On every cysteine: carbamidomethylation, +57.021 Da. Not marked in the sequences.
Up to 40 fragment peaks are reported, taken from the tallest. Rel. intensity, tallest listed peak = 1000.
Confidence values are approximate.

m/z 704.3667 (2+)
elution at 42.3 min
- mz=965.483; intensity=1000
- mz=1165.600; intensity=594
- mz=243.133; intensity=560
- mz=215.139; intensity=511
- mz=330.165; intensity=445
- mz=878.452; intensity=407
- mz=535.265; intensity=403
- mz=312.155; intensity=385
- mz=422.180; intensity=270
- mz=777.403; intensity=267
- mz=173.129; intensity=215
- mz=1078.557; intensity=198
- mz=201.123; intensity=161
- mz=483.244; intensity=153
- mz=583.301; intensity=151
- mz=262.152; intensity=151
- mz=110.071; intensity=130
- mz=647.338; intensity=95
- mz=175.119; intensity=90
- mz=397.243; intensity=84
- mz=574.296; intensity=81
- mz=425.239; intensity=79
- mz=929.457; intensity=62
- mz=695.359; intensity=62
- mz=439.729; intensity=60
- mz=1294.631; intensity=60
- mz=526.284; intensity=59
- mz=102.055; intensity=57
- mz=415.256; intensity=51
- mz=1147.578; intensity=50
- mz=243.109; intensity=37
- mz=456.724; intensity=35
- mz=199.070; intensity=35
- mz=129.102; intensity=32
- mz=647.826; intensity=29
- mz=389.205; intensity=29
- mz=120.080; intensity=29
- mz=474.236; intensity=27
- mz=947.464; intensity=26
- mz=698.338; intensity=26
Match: LESLSTK(gg)LCSR
Conf.: 99%
Alternatives: none
PTMs: a diglycine remnant of ubiquitin on K7 | Theoretical neutral mass: 1406.7188 Da | Precursor error: +0.1 ppm | Share of listed intensity explained: 91% | Backbone bonds with an ion: 10 of 10 | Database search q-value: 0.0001 | Organism: Mus musculus | Measured neutral mass: 1406.719 Da | Order taken from the database: none
Annotated peaks:
102.055: E immonium
173.129: internal SL-CO
175.119: y1
201.123: internal SL
215.139: a2
243.133: b2
262.152: y2
312.155: b3-H2O
330.165: b3
389.205: y5^2
422.180: y3
425.239: b4-H2O
439.729: y6^2
474.236: y7-H2O^2
483.244: y7^2
535.265: y4
574.296: y9-H2O^2
583.301: y9^2
647.826: y10^2
695.359: p-H2O^2
777.403: y5
878.452: y6
947.464: y7-H2O
965.483: y7
1078.557: y8
1147.578: y9-H2O
1165.600: y9
1294.631: y10

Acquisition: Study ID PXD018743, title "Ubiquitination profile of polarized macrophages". The origin of the sample is Mus musculus. Conditions of this sample: material: macrophages; treatment: interleukin-4; extract: K-ε-GG ubiquitin remnant peptide enrichment. Protease: trypsin. Acquisition details: instrument Q Exactive, fragmentation HCD.